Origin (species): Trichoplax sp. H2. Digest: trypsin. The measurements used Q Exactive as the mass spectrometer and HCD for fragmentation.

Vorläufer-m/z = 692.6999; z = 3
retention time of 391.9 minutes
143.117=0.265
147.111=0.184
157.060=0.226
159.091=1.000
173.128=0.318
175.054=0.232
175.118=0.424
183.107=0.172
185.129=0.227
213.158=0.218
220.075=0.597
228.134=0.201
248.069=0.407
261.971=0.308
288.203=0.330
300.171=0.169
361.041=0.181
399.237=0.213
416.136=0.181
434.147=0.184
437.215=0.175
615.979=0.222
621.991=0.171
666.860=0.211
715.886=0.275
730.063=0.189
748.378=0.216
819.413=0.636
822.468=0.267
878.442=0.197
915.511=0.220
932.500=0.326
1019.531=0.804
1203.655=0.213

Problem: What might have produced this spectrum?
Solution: C[+57.0215]SWLVVQALSIASEEQKK, 99%

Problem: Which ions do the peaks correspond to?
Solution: 147.111 = y1 +K, 748.378 = y6, 819.413 = y7 +A, 932.500 = y8 +I, 1019.531 = y9 +S, 1203.655 = y11 +AL, 715.886 = y13^2 +VQ, 248.069 = b2 +C[+57.0215]S, 434.147 = b3 +W, 416.136 = b3-18, 220.075 = a2, 185.129 = int. AL, 213.158 = int. LV, 228.134 = int. VQ, 300.171 = int. WL, 399.237 = int. WLV, 159.091 = immonium W

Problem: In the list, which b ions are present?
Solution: b2 and b3.